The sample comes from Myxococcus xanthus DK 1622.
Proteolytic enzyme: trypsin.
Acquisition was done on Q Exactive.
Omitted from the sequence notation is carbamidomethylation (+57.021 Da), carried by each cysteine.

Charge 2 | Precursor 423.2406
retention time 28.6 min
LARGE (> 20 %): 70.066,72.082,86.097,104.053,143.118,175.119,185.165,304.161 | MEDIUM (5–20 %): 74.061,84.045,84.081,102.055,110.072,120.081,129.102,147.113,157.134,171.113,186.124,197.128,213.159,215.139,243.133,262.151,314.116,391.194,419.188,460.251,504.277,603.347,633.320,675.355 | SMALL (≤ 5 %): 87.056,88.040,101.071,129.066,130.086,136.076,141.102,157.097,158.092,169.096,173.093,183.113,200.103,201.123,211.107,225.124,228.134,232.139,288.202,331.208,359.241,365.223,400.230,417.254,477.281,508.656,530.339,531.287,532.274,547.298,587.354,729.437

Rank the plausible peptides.
#1 VLTLDER - 85%
#2 ELVLESR - 5%

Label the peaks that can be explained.
y1 = 175.119, y2 = 304.161, y3 = 419.188, y4 = 532.274, y5 = 633.320, b2 = 213.159, y1-NH3 = 158.092, a2 = 185.165, int LT-H2O = 197.128, int LT = 215.139, imm V = 72.082, imm T = 74.061, imm E-H2O = 84.045, imm L/I = 86.097, imm D = 88.040, imm E = 102.055

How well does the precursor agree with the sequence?
From the calculated m/z, 423.2400, an error of +1.4 ppm follows.

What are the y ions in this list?
y1, y2, y3, y4 and y5.